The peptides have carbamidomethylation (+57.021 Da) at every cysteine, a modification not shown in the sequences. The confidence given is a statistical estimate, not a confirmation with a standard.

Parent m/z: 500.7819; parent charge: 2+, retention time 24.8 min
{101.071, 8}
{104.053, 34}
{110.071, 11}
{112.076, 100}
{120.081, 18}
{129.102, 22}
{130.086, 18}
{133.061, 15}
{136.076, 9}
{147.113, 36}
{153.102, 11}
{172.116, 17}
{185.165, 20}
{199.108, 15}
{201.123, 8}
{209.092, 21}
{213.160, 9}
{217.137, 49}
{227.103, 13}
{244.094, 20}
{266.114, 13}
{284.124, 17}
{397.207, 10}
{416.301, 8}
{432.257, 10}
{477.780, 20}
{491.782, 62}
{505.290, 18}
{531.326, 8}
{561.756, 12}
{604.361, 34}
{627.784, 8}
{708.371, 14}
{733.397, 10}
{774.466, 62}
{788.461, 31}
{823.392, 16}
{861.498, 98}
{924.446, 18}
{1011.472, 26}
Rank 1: (+42.01)-PSGLVMARK, probability 99%
Modifications: acetylation on the N-terminus | Elemental formula: C43H77N13O12S | Protein match: Dual specificity mitogen-activated protein kinase kinase 1 (MAP2K1, Q02750) | Location: 89-97 | Organism: Homo sapiens | Neutral mass: 999.549 Da | Order not shown by the fragments: M6-R8
Peak annotations:
{101.071, 8} [none]
{104.053, 34} [imm M]
{110.071, 11} [none]
{112.076, 100} [a1]
{120.081, 18} [none]
{129.102, 22} [y1-H2O]
{130.086, 18} [y1-NH3]
{133.061, 15} [none]
{136.076, 9} [none]
{147.113, 36} [y1]
{153.102, 11} [none]
{172.116, 17} [none]
{185.165, 20} [int LV-CO]
{199.108, 15} [a2]
{201.123, 8} [none]
{209.092, 21} [b2-H2O]
{213.160, 9} [int LV]
{217.137, 49} [none]
{227.103, 13} [b2]
{244.094, 20} [none]
{266.114, 13} [b3-H2O]
{284.124, 17} [b3]
{397.207, 10} [b4]
{416.301, 8} [none]
{432.257, 10} [none]
{477.780, 20} [none]
{491.782, 62} [precursor-H2O++]
{505.290, 18} [y4]
{531.326, 8} [none]
{561.756, 12} [none]
{604.361, 34} [y5]
{627.784, 8} [none]
{708.371, 14} [none]
{733.397, 10} [none]
{774.466, 62} [y7]
{788.461, 31} [none]
{823.392, 16} [none]
{861.498, 98} [y8]
{924.446, 18} [none]
{1011.472, 26} [none]

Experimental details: Sample organism: Homo sapiens. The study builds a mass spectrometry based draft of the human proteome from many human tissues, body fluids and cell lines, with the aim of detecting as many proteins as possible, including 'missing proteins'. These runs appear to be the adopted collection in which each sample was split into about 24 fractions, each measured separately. The digestion used trypsin. The experiment used HCD for fragmentation.